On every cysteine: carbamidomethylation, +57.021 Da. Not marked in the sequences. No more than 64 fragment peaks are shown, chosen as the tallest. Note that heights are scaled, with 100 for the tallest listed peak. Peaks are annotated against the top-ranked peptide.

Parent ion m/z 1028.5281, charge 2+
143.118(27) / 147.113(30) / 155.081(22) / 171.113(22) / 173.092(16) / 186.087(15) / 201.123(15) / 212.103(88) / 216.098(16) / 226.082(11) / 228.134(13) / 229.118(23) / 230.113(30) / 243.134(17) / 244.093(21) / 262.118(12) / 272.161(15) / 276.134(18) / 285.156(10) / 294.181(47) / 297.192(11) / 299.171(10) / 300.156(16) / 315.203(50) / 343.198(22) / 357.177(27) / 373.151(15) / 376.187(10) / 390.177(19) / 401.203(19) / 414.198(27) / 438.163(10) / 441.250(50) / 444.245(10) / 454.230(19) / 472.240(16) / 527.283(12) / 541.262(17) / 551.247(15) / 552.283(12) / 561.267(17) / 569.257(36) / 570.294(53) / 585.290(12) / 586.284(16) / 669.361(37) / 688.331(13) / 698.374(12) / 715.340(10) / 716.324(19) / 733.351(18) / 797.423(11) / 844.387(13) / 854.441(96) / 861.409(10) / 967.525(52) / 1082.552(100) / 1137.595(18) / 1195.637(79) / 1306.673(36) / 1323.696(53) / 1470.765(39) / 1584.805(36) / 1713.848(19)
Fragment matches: 1082.552 [y9+]; 854.441 [y7+]; 212.103 [b3-H2O+]; 1195.637 [y10+]; 1323.696 [y11+]; 570.294 [y4+]; 967.525 [y8+]; 315.203 [a4+]; 441.250 [y3+]; 294.181 [y2+]; 1470.765 [y12+]; 669.361 [y5+]; 1584.805 [y13+]; 1306.673 [y11-NH3+]; 569.257 [b6-NH3+]; 147.113 [y1+]; 230.113 [b3+]; 357.177 [internal LEN]; 414.198 [internal GLEN]; 143.118 [internal GL-CO]; 229.118 [internal ID]; 155.081 [b2-H2O+]; 343.198 [b4+]; 171.113 [internal GL]; 244.093 [internal EN]; 401.203 [internal TGLE]; 1713.848 [y14+]; 454.230 [b5-H2O+]; 716.324 [b7-NH3+]; 390.177 [internal NFQ]; 276.134 [internal FQ]; 733.351 [b7+]; 243.134 [internal LE]; 472.240 [b5+]; 586.284 [b6+]; 300.156 [internal GLE]; 216.098 [internal EN-CO]; 173.092 [b2+]; 272.161 [internal TGL]; 186.087 [internal GQ]; 201.123 [internal ID-CO]; 228.134 [internal QV]; 844.387 [b8-NH3+]; 262.118 [internal NF]; 552.283 [y4-H2O+]; 797.423 [y6+]; 226.082 [internal EN-H2O]; 376.187 [internal VEF]; 715.340 [b7-H2O+]; 285.156 [internal GQV]; 299.171 [internal IGQ]; 861.409 [b8+]; 444.245 [a5+]
Potential peptides:
#1 ATGLENFQIDIGQVEFFK (very strong)
Theoretical neutral mass: 2055.0313 Da; Error: +5.0 ppm; Explained intensity: 91%; Cleavages seen: 16 of 17; Protein match: ATP phosphoribosyltransferase regulatory subunit (hisZ, A3DJE9); Measured neutral mass: 2055.042 Da

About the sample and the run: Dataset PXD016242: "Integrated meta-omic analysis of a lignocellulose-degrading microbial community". Sample conditions: organism: SEM1b microbial consortium (Ruminiclostridium thermocellum, Coprothermobacter proteolyticus, Methanothermobacter thermautotrophicus and others); material: cells from culture; medium: spruce cellulose medium; time: 23 h. The sample was digested using trypsin. Instrument: Q Exactive (fragmentation by HCD).